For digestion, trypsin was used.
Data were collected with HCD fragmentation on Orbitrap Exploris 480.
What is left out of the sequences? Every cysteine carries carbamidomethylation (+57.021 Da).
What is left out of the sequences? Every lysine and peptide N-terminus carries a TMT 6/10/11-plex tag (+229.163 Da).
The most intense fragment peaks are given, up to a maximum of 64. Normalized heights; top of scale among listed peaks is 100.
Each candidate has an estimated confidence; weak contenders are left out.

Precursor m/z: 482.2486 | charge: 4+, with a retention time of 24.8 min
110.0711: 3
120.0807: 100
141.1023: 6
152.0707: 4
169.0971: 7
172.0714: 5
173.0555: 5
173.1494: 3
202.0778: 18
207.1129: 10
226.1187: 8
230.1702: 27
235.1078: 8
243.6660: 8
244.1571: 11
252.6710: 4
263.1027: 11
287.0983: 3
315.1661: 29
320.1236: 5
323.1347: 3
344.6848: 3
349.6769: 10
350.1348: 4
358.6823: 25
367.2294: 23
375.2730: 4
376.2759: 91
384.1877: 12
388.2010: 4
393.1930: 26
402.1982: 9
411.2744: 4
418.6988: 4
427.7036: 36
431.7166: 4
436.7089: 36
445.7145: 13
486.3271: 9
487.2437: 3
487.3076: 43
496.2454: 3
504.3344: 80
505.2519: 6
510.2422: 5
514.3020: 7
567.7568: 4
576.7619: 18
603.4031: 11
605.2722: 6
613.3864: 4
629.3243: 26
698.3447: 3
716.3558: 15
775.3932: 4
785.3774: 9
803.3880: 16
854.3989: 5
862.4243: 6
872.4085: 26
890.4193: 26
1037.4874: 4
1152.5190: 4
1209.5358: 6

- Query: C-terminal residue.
  Lysine, symbol K.

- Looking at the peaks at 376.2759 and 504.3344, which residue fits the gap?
  The spacing of 128.0585 matches glutamine (Q), whose residue mass is 128.0586.

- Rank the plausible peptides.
  HFDSSSFDGNVQK
Estimated probability: 0.99
Other candidates: none

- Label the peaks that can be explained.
  immonium H (110.0711), immonium F (120.0807), GN internal (172.0714), DG internal (173.0555), SF-28 internal (207.1129), whole tag (230.1702), SF internal (235.1078), y2-17^2 (244.1571), y2^2 (252.6710), FD internal (263.1027), DGN internal (287.0983), b3^2 (315.1661), FDG internal (320.1236), b4-18^2 (349.6769), FDS internal (350.1348), b4^2 (358.6823), b1 (367.2294), y1 (376.2759), b5-18^2 (393.1930), b5^2 (402.1982), b6-18^2 (436.7089), b6^2 (445.7145), y2-18 (486.3271), y2-17 (487.3076), y2 (504.3344), b7-18^2 (510.2422), b2 (514.3020), b8-18^2 (567.7568), b8^2 (576.7619), y3 (603.4031), b9^2 (605.2722), b3 (629.3243), b4-18 (698.3447), b4 (716.3558), a5 (775.3932), b5-18 (785.3774), b5 (803.3880), a6 (862.4243), b6-18 (872.4085), b6 (890.4193), b7 (1037.4874), b8 (1152.5190), b9 (1209.5358)

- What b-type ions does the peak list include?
  b1, b2, b3, b4, b5, b6, b7, b8 and b9.